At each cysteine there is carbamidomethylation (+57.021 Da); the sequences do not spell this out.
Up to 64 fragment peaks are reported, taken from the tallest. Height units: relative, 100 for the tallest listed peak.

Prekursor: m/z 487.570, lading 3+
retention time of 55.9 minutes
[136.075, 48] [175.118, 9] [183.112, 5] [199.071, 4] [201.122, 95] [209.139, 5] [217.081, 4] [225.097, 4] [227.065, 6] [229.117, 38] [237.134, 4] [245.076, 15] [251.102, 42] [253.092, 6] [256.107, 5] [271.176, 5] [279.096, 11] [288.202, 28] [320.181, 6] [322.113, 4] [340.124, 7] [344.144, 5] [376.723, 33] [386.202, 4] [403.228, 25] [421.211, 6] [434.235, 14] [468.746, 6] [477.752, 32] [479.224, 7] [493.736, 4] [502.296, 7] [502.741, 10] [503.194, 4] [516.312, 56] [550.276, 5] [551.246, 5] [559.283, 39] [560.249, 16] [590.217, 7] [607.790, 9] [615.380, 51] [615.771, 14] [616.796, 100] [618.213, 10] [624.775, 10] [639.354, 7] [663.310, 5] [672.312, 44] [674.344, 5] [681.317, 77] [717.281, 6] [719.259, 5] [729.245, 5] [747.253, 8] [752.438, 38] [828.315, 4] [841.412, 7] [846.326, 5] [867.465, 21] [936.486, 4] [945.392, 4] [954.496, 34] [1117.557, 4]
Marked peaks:
y2	288.202
y3	403.228
y4	516.312
y5	615.380
y6	752.438
y6 2+	376.723
y7	867.465
y7 2+	434.235
y8	954.496
y8 2+	477.752
y9	1117.557
y9 2+	559.283
y10 2+	616.796
y11 2+	681.317
b2	229.117
b3	344.144
b7	846.326
b8	945.392
y2-NH3	271.176
y3-NH3	386.202
y8-H2O	936.486
y8-H2O 2+	468.746
y9-H2O 2+	550.276
y10-H2O 2+	607.790
y11-H2O 2+	672.312
b7-H2O	828.315
a2	201.122
internal HV-CO	209.139
internal ED-CO	217.081
internal DH-CO	225.097
internal ED-H2O	227.065
internal HV	237.134
internal ED	245.076
internal YS	251.102
internal DH	253.092
internal DY	279.096
internal SDH-H2O	322.113
internal SDH	340.124
Imm-Y	136.075
Top candidate: VEDYSDHVIDRL
Match confidence: 0.99
Not ruled out: none found
Mods: none
Elemental formula: C63H97N17O23
Calculated monoisotopic mass: 1459.6943 Da
Share of listed intensity explained: 84%
Bond coverage: 10 of 11
Protein's organism: Nitrososphaera viennensis
Measured neutral mass: 1459.688 Da
Order not fixed by the main ion series: R11-L12

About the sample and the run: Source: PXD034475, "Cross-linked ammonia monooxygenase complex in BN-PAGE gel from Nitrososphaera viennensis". The analysed material came from Nitrososphaera viennensis EN76. The proteins had been digested by trypsin. The peptide ions were fragmented by HCD; the mass spectrometer was Q Exactive HF.